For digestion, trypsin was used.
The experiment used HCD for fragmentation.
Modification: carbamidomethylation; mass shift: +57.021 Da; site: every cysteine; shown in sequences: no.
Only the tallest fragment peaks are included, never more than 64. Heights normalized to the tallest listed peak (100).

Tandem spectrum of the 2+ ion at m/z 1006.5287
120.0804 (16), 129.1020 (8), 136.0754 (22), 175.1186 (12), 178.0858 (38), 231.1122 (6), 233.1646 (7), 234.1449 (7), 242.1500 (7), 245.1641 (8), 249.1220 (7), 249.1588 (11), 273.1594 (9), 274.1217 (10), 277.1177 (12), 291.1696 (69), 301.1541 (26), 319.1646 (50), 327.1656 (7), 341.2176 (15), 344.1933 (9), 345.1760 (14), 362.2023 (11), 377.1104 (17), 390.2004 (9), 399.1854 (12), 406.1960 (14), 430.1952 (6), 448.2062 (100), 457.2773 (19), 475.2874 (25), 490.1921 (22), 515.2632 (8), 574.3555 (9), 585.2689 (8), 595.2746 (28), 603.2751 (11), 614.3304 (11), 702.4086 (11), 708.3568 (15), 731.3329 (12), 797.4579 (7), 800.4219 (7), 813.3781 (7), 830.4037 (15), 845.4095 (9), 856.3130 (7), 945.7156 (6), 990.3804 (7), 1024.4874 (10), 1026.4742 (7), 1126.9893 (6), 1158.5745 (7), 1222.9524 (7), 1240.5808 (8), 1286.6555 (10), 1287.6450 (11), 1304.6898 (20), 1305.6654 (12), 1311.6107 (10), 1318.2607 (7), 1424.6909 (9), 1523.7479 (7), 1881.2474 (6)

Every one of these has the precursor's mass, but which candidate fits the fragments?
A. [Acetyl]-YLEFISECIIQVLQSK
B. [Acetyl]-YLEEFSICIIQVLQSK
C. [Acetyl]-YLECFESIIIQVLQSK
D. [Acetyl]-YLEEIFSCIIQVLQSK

A, which is [Acetyl]-YLEFISECIIQVLQSK.

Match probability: 0.99
Assignments: 120.0804: imm(F) | 129.1020: y1-H2O | 136.0754: imm(Y) | 178.0858: a1 | 234.1449: y2 | 242.1500: internal IQ | 249.1220: internal EF-CO | 274.1217: internal CI | 277.1177: internal EF | 291.1696: a2 | 301.1541: b2-H2O | 319.1646: b2 | 341.2176: internal IQV | 344.1933: y3-H2O | 345.1760: y3-NH3 | 362.2023: y3 | 377.1104: internal SEC | 390.2004: internal LEF | 430.1952: b3-H2O | 448.2062: b3 | 457.2773: y4-H2O | 475.2874: y4 | 490.1921: internal ISEC | 515.2632: internal CIIQ | 574.3555: y5 | 595.2746: b4 | 702.4086: y6 | 708.3568: b5 | 1287.6450: y11-NH3 | 1304.6898: y11